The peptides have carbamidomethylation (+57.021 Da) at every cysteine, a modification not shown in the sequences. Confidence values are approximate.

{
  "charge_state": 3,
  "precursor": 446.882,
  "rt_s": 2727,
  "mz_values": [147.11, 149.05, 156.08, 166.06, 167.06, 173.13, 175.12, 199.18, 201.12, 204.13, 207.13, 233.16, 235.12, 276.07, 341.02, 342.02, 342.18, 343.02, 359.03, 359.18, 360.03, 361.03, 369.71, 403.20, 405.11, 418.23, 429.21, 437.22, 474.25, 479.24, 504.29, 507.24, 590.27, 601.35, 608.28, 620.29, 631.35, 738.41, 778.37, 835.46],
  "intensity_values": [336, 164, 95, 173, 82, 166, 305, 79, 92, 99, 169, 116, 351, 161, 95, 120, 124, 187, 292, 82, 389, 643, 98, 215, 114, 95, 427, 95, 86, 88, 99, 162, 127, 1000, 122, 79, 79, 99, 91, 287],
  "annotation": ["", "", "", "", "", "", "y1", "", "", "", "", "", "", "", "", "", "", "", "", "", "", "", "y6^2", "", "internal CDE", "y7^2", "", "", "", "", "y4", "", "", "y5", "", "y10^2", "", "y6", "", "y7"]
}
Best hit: VCDEPHPMVVR 99%
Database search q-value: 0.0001; Protein: Replication factor C subunit 2 (Q60GE7); Protein positions: 239-249; Measured neutral mass: 1337.624 Da

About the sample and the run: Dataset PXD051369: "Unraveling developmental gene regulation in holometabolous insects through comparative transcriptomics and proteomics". The specimen is from Bombyx mori. Sample details: material: whole animal; time: egg, freshly laid (white); stage: egg. The digestion used trypsin. Data were collected with HCD fragmentation on Orbitrap Exploris 480.